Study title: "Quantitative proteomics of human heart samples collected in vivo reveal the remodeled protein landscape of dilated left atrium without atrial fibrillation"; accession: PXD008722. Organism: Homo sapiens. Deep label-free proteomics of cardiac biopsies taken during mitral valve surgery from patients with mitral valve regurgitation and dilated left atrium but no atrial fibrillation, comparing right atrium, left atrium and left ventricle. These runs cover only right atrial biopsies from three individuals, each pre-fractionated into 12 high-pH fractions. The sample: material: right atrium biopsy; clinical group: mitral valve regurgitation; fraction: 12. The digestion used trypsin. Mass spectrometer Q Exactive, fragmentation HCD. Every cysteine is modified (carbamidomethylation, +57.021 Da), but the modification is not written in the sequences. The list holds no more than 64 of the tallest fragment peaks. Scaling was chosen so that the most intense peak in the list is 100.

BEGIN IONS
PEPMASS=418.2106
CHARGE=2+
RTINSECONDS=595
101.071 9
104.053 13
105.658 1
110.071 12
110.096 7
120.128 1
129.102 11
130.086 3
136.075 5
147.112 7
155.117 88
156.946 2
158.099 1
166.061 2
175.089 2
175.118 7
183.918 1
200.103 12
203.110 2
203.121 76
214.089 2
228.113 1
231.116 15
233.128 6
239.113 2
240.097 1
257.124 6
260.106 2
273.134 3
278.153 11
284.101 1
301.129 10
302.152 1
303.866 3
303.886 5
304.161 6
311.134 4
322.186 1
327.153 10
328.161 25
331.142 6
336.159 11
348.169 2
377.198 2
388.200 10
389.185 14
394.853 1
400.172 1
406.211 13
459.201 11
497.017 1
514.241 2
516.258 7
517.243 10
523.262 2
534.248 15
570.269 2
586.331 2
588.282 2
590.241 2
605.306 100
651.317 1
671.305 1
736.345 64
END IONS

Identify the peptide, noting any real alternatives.
VMAQQMK
Est. probability: 99%

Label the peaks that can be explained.
y(1) at 147.11 | y(2) at 278.15 | y(3) at 406.21 | y(5) at 605.31 | y(6) at 736.35 | b(2) at 231.12 | b(3) at 302.15 | y(1)-H2O at 129.10 | y(1)-NH3 at 130.09 | y(3)-H2O at 388.20 | y(3)-NH3 at 389.19 | y(4)-H2O at 516.26 | y(4)-NH3 at 517.24 | y(5)-NH3 at 588.28 | b(6)-H2O at 671.31 | a(2) at 203.12 | int AQ at 200.10 | int QQ at 257.12 | int QM at 260.11 | int AQQ at 328.16 | int MAQ at 331.14 | int MAQQ at 459.20 | Imm-Q at 101.07 | Imm-M at 104.05

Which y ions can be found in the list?
y1, y2, y3, y5 and y6.

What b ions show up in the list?
b2 and b3.

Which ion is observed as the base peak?
m/z 605.306 is assigned as y(5), that is, the last 5 residues (AQQMK), charge 1+.